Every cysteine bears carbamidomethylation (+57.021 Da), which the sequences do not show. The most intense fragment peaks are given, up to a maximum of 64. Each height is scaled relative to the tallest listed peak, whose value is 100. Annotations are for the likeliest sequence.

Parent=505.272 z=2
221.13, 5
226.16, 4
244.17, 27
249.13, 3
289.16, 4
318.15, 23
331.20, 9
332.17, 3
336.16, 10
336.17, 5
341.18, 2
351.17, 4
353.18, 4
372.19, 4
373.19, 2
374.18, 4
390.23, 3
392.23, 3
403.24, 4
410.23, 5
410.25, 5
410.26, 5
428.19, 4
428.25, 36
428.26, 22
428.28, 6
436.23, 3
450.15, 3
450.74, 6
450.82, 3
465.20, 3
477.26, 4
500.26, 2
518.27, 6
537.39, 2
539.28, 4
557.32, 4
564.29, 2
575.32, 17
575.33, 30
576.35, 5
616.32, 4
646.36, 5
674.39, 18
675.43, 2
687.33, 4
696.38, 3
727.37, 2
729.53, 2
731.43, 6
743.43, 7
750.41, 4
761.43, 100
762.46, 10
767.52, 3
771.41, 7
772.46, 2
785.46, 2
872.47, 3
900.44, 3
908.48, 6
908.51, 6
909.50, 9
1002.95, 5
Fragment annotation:
761.43: y7
428.25: y4
244.17: y2
318.15: b3-H2O
674.39: y6
575.32: y5
336.16: b3
331.20: y3
908.48: y8
221.13: a2
410.25: y4-H2O
Best hit: TFSVFPSPK (confidence 99%)
Formula: C49H72N10O13
Share of listed intensity explained: 50%
Measured neutral mass: 1008.529 Da
Cleavage: one end was not made by the enzyme
Order not fixed by the main ion series: P8-K9

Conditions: The biological material was derived from Arabidopsis thaliana. Experimental condition: material: seedlings; time: 10 days; extract: anti-GFP immunoprecipitation. Enzyme used for proteolysis: trypsin. The peptide ions were fragmented by CID; the mass spectrometer was timsTOF Pro.